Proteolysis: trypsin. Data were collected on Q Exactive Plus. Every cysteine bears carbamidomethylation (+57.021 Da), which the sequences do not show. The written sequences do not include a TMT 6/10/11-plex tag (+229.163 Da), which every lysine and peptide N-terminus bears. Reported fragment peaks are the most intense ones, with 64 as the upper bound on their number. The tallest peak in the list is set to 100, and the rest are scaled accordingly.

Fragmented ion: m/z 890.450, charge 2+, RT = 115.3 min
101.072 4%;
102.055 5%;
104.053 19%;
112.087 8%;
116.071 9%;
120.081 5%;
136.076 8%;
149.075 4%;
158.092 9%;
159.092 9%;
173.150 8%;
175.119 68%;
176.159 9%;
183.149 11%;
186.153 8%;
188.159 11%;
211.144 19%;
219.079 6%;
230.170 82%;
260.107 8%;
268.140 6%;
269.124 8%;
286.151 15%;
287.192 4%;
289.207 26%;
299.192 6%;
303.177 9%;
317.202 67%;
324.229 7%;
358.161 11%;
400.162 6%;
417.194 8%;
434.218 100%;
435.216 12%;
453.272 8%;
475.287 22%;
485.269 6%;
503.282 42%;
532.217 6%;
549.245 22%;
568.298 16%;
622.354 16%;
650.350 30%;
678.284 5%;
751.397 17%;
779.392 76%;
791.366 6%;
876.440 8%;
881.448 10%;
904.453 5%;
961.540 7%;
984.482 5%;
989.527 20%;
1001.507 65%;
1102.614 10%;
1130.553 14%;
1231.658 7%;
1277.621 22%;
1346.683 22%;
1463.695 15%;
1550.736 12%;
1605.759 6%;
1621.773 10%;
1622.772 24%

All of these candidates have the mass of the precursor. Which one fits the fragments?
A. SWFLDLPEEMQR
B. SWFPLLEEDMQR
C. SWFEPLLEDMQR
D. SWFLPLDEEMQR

Pick C, SWFEPLLEDMQR. Totals of matched b and y ions: 11 for A, 15 for B, 20 for C and 11 for D.

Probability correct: 99%
Marked peaks: 101.072 imm Q, 102.055 imm E, 104.053 imm M, 112.087 imm R-NH3, 120.081 imm F, 158.092 y1-NH3, 159.092 imm W, 175.119 y1, 183.149 int(PL-CO), 211.144 int(PL), 230.170 cleaved tag, 260.107 int(MQ), 286.151 y2-NH3, 289.207 a1, 303.177 y2, 317.202 b1, 324.229 int(PLL), 358.161 int(LED), 417.194 y3-NH3, 434.218 y3, 453.272 int(EPLL), 475.287 a2, 485.269 b2-H2O, 503.282 b2, 532.217 y4-NH3, 549.245 y4, 568.298 int(PLLED), 622.354 a3, 650.350 b3, 678.284 y5, 751.397 a4, 779.392 b4, 791.366 y6, 876.440 b5, 881.448 parent-H2O++, 904.453 y7, 961.540 a6, 984.482 y8-NH3, 989.527 b6, 1001.507 y8, 1102.614 b7, 1130.553 y9, 1231.658 b8, 1277.621 y10, 1346.683 b9, 1463.695 y11